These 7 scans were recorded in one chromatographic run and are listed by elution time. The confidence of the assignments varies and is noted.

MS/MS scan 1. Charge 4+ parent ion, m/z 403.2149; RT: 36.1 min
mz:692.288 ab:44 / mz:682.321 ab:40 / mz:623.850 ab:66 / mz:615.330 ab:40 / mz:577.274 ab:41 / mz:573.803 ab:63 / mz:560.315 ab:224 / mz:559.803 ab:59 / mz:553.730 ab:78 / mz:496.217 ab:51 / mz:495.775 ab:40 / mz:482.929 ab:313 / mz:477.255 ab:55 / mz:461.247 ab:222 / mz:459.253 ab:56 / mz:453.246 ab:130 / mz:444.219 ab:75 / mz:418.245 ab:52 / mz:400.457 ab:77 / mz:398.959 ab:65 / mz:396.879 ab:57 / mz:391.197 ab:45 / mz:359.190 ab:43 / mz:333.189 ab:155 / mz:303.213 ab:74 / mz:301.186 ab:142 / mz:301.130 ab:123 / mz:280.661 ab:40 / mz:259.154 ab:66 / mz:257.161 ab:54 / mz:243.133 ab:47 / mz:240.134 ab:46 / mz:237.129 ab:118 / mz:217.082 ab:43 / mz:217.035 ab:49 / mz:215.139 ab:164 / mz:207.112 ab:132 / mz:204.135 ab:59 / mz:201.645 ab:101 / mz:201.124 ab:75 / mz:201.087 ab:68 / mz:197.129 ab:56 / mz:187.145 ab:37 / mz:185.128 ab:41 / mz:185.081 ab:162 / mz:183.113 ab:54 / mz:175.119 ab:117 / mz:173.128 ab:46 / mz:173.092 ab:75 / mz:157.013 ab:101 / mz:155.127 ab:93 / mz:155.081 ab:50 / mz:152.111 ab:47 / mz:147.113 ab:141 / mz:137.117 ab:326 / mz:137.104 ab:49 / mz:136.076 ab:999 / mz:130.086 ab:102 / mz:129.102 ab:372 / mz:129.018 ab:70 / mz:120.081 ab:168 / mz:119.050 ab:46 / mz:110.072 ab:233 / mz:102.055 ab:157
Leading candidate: YAEKQERKFEPGK
Probability: 99%
Bonds covered: 8 of 12
Peak annotations: 136.076: imm Y, 129.102: y1-H2O, 482.929: y12^3, 120.081: imm F, 102.055: imm E, 301.186: y3, 147.113: y1, 207.112: a2, 130.086: y1-NH3, 444.219: b7-H2O^2, 623.850: y10^2, 398.959: p-NH3^4, 204.135: y2, 559.803: y9^2, 459.253: y11^3, 615.330: y10-NH3^2, 495.775: y8^2

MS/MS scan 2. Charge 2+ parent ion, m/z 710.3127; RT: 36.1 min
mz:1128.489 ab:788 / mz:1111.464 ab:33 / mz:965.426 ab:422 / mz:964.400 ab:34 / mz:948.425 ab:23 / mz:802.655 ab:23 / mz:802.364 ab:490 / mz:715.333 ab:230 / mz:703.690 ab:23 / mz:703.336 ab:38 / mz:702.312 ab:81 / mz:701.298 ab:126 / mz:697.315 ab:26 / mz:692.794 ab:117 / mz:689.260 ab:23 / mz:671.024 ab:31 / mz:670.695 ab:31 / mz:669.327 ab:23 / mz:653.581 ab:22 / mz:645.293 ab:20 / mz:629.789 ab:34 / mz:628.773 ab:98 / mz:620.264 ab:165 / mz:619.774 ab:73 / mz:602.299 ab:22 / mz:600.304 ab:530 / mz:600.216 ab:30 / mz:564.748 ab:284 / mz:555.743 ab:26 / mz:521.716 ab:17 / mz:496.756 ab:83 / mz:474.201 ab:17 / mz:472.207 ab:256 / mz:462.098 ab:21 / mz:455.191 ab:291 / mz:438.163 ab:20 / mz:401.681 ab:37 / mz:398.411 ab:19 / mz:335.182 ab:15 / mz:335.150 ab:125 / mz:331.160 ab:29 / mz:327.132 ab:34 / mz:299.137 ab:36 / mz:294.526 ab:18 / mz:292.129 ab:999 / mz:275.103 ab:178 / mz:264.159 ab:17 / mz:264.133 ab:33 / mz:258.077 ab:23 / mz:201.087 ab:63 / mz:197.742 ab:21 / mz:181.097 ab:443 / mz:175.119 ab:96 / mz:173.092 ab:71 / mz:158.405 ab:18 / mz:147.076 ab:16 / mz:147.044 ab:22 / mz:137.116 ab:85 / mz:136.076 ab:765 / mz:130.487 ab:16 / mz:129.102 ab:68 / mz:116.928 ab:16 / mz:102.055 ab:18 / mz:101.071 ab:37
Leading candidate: YQYYSN[+0.9840]KHC[+57.0215]R
Probability: 99%
Bonds covered: 9 of 9
Peak annotations: 292.129: b2, 1128.489: y8, 136.076: imm Y, 600.304: y4, 802.364: y6, 965.426: y7, 455.191: b3, 564.748: y8^2, 472.207: y3, 715.333: y5, 275.103: b2-NH3, 620.264: y9-NH3^2, 701.298: p-H2O^2, 335.150: y2, 628.773: y9^2, 175.119: y1, 619.774: y9-H2O^2, 101.071: imm Q, 401.681: y6^2, 299.137: internal YY-CO, 327.132: internal YY, 264.133: a2, 1111.464: y8-NH3, 331.160: internal SN[+0.9840]K, 555.743: y8-H2O^2, 438.163: b3-NH3

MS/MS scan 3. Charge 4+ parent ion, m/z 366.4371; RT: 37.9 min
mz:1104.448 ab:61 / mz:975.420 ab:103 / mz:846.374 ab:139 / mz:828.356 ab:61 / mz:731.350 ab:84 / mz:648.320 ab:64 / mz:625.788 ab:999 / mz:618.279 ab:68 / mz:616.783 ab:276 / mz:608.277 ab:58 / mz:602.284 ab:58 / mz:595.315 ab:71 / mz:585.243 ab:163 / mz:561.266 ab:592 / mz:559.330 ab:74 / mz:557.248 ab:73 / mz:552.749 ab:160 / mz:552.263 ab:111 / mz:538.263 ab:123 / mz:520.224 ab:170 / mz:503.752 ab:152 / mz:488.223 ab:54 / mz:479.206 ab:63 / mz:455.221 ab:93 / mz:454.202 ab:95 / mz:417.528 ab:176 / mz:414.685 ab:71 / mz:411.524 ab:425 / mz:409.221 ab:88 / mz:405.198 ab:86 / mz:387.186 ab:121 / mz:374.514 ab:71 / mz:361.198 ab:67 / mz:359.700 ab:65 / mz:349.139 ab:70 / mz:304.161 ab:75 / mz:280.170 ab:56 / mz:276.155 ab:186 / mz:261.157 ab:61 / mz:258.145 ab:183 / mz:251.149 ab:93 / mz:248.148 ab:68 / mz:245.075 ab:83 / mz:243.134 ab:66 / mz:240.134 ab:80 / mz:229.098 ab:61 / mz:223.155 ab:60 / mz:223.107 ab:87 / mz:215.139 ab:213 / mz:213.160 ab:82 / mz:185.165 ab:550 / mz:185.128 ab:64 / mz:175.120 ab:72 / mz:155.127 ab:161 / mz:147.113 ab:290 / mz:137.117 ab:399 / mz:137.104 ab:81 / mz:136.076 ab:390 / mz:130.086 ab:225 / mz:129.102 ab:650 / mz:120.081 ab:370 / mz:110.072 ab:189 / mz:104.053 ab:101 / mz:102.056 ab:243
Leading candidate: VIEN[+0.9840]RAMKDEEK
Probability: 99%
Bonds covered: 9 of 11
Peak annotations: 625.788: y10^2, 129.102: y1-H2O, 561.266: y9^2, 185.165: a2, 147.113: y1, 616.783: y10-H2O^2, 102.056: imm E, 130.086: y1-NH3, 215.139: internal IE-CO, 276.155: y2, 258.145: y2-H2O, 417.528: y10^3, 520.224: y4, 552.749: y9-NH3^2, 503.752: y8^2, 387.186: y3-H2O, 552.263: y9-H2O^2, 104.053: imm M, 455.221: y11^3, 405.198: y3, 245.075: internal EN[+0.9840], 213.160: b2, 595.315: b5-H2O, 374.514: y9^3, 243.134: internal IE, 648.320: y5

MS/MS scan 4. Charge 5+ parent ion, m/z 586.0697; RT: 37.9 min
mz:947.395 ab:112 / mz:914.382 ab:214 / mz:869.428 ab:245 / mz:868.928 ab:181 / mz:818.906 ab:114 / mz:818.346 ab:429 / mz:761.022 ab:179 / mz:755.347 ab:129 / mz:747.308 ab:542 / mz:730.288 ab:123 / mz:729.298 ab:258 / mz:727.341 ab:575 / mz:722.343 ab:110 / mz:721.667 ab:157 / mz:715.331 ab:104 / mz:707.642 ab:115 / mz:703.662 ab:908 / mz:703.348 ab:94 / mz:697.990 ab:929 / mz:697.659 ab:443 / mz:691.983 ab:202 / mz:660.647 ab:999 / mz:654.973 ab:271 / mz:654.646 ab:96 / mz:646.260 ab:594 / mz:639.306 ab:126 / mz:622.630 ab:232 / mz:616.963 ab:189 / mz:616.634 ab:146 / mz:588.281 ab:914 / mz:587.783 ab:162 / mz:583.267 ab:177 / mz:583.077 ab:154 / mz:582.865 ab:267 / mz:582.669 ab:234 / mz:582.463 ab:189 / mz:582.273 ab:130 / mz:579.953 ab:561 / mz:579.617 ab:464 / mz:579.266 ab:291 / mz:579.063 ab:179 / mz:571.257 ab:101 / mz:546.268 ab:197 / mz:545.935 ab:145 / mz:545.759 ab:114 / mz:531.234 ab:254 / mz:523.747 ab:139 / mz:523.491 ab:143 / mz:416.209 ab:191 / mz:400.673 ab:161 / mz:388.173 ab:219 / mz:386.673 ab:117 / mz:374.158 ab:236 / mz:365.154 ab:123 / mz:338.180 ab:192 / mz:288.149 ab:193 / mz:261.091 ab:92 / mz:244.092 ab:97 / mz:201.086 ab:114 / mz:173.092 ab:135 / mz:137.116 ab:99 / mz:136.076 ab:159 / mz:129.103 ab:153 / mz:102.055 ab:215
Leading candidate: RMQN[+0.9840]DTAENETTEKEEKSESRQER
Probability: 90%
Runners-up: RMQ[+0.9840]NDTAENETTEKEEKSESRQER [5%]
Bonds covered: 13 of 23
Peak annotations, assuming the first: 660.647: y16^3, 703.662: y17^3, 646.260: b5, 727.341: y18^3, 579.953: y14^3+i, 747.308: b6, 579.617: y14^3, 818.346: b7, 582.865: p-H2O^5+2i, 729.298: b6-H2O, 531.234: b4, 869.428: y14^2+i, 374.158: b6^2, 582.669: p-H2O^5+i, 622.630: y15^3, 102.055: imm E, 546.268: y13^3+i, 288.149: b2, 338.180: y5^2, 416.209: b3, 582.463: p-H2O^5, 868.928: y14^2, 761.022: y19^3, 400.673: b7-H2O^2, 545.935: y13^3, 173.092: internal TA, 639.306: y10^2, 730.288: b6-NH3, 365.154: b6-H2O^2, 201.086: internal AE, 947.395: b8, 244.092: internal QN[+0.9840], 703.348: y11^2

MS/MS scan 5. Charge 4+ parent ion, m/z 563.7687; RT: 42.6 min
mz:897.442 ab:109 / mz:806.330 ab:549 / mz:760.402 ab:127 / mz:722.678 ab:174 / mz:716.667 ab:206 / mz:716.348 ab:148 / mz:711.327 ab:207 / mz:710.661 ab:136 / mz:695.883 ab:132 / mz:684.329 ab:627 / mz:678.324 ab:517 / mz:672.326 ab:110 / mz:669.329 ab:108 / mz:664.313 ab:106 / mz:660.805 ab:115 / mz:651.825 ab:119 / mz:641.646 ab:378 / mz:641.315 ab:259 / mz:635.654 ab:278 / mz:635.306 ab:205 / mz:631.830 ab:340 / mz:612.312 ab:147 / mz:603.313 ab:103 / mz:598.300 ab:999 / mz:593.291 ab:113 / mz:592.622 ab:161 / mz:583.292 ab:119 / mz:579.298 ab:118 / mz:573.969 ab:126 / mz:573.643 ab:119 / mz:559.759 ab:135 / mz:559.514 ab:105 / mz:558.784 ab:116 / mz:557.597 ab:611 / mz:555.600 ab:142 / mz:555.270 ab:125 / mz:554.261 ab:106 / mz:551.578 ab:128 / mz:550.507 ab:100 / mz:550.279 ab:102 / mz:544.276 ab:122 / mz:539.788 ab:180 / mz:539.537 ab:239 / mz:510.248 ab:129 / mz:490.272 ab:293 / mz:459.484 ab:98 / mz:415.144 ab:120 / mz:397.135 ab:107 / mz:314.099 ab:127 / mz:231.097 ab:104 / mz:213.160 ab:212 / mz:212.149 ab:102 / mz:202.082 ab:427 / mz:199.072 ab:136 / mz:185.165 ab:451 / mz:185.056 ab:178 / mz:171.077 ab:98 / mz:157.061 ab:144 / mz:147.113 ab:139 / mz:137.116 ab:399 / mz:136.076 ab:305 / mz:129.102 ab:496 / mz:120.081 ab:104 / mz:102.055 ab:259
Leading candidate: SNEEGSEEKGPEVREYREK
Probability: 99%
Bonds covered: 11 of 18
Peak annotations: 598.300: y15^3, 684.329: y17^3, 129.102: y1-H2O, 202.082: b2, 641.646: y16^3+i, 631.830: y10^2, 136.076: imm Y, 490.272: y7^2, 102.055: imm E, 641.315: y16^3, 185.056: b2-NH3, 147.113: y1, 695.883: y11^2, 760.402: y12^2, 314.099: b3-NH3, 579.298: y14^3, 559.514: p-NH3^4, 603.313: y9^2, 550.279: y13^3

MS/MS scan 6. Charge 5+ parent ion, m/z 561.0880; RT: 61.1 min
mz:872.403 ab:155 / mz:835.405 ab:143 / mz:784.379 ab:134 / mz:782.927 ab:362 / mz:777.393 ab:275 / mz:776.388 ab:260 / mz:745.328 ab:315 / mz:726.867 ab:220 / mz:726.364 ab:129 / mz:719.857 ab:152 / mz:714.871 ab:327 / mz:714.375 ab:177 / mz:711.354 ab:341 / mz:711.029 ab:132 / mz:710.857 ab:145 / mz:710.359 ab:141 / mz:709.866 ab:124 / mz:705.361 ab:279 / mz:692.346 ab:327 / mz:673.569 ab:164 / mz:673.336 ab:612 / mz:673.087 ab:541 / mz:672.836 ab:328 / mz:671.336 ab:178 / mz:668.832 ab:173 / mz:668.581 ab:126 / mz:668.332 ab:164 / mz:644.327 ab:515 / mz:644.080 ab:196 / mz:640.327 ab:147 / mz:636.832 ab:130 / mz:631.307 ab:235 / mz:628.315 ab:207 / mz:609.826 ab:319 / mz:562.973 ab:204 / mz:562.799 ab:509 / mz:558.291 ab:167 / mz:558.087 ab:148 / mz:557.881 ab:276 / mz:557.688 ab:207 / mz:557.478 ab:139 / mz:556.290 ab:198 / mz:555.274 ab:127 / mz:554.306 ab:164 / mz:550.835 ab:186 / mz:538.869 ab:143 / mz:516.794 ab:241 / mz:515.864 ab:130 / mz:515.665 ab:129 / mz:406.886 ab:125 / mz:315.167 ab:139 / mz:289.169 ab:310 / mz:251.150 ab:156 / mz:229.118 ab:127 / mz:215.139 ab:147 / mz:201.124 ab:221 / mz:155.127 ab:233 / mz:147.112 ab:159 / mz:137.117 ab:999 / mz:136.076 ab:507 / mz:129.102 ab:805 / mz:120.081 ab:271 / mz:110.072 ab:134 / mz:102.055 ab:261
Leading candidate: LDKENALDRAEQAEADKKAAEDRSK
Probability: 90%
Bonds covered: 9 of 24
Peak annotations: 129.102: y1-H2O, 673.336: y18^3, 692.346: b12^2, 609.826: y11^2, 102.055: imm E, 776.388: y7, 516.794: y9^2, 201.124: a2, 628.315: b11^2, 671.336: b6, 147.112: y1, 315.167: internal ADK, 711.029: y19^3, 229.118: b2, 406.886: y11^3, 709.866: y13^2

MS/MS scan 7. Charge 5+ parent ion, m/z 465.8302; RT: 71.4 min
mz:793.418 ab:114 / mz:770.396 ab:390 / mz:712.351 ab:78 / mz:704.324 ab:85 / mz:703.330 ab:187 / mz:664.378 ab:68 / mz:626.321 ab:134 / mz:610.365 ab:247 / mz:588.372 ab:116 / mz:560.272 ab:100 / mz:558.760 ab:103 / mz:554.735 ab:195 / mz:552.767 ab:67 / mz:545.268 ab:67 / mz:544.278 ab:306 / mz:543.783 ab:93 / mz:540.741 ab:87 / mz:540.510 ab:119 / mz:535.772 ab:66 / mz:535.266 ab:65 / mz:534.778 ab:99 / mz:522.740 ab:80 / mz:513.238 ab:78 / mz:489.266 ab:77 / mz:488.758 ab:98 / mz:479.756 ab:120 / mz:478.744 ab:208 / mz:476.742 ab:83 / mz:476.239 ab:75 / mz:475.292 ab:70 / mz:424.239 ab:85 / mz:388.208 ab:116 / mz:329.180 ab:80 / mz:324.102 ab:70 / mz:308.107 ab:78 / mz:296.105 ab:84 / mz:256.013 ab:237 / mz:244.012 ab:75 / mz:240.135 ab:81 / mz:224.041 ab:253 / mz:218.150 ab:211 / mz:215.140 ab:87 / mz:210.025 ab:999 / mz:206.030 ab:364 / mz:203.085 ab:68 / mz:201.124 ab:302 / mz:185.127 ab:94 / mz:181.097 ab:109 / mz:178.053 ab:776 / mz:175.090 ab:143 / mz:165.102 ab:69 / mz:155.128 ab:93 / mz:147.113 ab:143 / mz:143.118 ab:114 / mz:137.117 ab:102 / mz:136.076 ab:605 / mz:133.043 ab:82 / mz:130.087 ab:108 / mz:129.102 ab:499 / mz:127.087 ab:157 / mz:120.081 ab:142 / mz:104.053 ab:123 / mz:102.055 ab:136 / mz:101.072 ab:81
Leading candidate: AMKDEEKM[+15.9949]ELQEMQLKEAK
Probability: 45%
Runners-up: AMKDEEKM[+15.9949]EIQEMQLKEAK [45%]
Peak annotations, assuming the first: 129.102: y1-H2O, 544.278: y9-NH3^2, 201.124: y2-NH3, 218.150: y2, 554.735: b9^2, 703.330: b17^3, 175.090: a2, 147.113: y1, 102.055: imm E, 104.053: imm M, 479.756: y8-H2O^2, 588.372: y5, 130.087: y1-NH3, 488.758: y8^2, 543.783: y9-H2O^2, 424.239: y7^2, 101.072: imm Q, 329.180: y3-H2O, 475.292: y4, 203.085: b2

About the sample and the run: organism=Homo sapiens. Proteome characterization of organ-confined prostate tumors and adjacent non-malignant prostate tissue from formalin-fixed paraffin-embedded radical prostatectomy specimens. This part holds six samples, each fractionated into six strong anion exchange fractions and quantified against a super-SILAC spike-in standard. The sample: material: prostate tissue, FFPE radical prostatectomy; extract: whole cell protein extract, FASP digest; method: super-SILAC spike-in, SAX fractionation, Q Exactive. The sample was digested using trypsin. Ion dissociation was performed by HCD.